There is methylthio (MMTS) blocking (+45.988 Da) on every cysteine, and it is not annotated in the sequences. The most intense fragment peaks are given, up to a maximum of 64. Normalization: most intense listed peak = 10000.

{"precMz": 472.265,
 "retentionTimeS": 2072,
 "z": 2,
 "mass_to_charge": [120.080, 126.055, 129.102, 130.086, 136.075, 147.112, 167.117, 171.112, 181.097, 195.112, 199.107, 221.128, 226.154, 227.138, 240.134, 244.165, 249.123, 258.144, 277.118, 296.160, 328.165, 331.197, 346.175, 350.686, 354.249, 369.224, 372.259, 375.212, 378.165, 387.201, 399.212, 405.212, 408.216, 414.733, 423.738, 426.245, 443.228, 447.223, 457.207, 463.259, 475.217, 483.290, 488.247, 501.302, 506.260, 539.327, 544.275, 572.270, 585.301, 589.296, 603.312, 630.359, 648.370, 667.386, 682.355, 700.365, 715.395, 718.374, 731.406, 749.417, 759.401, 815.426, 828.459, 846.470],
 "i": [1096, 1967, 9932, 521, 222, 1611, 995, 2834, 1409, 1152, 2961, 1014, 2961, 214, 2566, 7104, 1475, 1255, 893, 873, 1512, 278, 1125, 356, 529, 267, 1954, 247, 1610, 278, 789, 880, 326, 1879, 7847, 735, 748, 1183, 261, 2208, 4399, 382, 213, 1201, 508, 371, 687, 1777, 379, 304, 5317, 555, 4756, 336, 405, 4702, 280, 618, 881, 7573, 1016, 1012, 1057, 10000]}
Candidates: {"TFPEKPPK": 0.95}
Mods: none; Monoisotopic mass: 942.5175 Da; Explained intensity: 42%; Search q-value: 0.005; Measured neutral mass: 942.515 Da; Order taken from the database: T1-F2
Peak labels: 120.080 (imm. F), 129.102 (y1-H2O), 130.086 (y1-NH3), 147.112 (y1), 221.128 (a2), 226.154 (y2-H2O), 227.138 (y2-NH3), 244.165 (y2), 249.123 (b2), 328.165 (b3-H2O), 346.175 (b3), 350.686 (b6^2), 399.212 (b7^2), 447.223 (a4), 457.207 (b4-H2O), 463.259 (p-H2O^2), 475.217 (b4), 585.301 (b5-H2O), 603.312 (b5), 682.355 (b6-H2O), 700.365 (b6)

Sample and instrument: Sampled organism(s): Marchantia polymorpha. Proteolytic enzyme: trypsin. Instrument and fragmentation method: Orbitrap Exploris 480, HCD.